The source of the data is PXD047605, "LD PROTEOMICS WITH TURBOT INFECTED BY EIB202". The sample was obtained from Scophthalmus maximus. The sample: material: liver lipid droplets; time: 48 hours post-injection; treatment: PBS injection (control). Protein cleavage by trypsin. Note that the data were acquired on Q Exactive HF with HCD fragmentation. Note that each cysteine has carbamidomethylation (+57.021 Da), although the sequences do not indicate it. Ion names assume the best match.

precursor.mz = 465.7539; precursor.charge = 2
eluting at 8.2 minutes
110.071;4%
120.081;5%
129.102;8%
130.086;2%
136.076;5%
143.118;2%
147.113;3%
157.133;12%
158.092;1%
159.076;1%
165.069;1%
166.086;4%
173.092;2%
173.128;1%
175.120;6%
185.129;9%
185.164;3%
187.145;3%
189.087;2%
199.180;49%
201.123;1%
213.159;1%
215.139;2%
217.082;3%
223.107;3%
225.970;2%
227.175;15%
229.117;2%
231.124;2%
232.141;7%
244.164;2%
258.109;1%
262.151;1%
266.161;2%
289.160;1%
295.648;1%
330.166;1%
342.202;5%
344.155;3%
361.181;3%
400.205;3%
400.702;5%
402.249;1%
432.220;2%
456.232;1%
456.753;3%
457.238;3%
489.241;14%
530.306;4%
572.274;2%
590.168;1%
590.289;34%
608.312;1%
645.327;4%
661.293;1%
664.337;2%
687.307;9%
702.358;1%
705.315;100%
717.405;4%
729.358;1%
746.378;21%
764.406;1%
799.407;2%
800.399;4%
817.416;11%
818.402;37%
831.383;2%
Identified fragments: 157.133 (a(2)); 158.092 (y(1)-NH3); 175.120 (y(1)); 185.129 (b(2)); 289.160 (y(2)); 400.205 (y(7)-H2O^2+); 400.702 (y(7)-NH3^2+); 402.249 (y(3)); 456.753 (p-H2O^2+); 457.238 (p-NH3^2+); 530.306 (y(4)); 645.327 (y(5)); 729.358 (y(6)-NH3); 746.378 (y(6)); 799.407 (y(7)-H2O); 800.399 (y(7)-NH3); 817.416 (y(7))
Top hit: IATDQLNR - 0.99
Molecular formula: C38H67N13O14; Calculated monoisotopic mass: 929.4930 Da; Explained intensity: 20%; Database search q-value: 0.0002; Precursor neutral mass: 929.493 Da